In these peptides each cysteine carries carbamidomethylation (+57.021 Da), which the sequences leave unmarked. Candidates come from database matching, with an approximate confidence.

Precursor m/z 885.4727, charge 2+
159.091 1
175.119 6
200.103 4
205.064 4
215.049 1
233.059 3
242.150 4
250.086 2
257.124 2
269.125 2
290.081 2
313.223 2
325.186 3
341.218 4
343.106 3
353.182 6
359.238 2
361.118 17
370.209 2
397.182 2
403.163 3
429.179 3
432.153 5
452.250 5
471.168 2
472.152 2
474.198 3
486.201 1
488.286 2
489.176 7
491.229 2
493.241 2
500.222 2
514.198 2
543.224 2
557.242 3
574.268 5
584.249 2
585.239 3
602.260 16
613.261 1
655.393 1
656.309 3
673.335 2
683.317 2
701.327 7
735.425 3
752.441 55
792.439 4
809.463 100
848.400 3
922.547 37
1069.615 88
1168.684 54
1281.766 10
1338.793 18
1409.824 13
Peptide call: CAQ[Deamidated]AGLVFIGPPAQAIR
Certainty: leaning
Fragment matches: 175.119 (y1), 200.103 (internal AQ), 242.150 (internal AGL), 341.218 (internal AGLV), 343.106 (b3-H2O), 359.238 (y3), 361.118 (b3), 432.153 (b4), 471.168 (b5-H2O), 472.152 (b5-NH3), 489.176 (b5), 574.268 (a6), 584.249 (b6-H2O), 585.239 (b6-NH3), 602.260 (b6), 655.393 (y6), 673.335 (a7), 683.317 (b7-H2O), 701.327 (b7), 752.441 (y7), 792.439 (y8-NH3), 809.463 (y8), 848.400 (b8), 922.547 (y9), 1069.615 (y10), 1168.684 (y11), 1281.766 (y12), 1338.793 (y13), 1409.824 (y14)

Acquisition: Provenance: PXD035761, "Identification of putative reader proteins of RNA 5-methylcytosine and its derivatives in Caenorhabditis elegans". The sample originates from Caenorhabditis elegans. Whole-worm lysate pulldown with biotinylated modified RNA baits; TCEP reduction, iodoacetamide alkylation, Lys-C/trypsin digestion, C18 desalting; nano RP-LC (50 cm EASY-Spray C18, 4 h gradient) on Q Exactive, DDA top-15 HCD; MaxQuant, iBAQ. Protease for the digest: trypsin. Instrument: Q Exactive. Processing: isotope clusters collapsed and converted to charge 1; other peaks left as measured.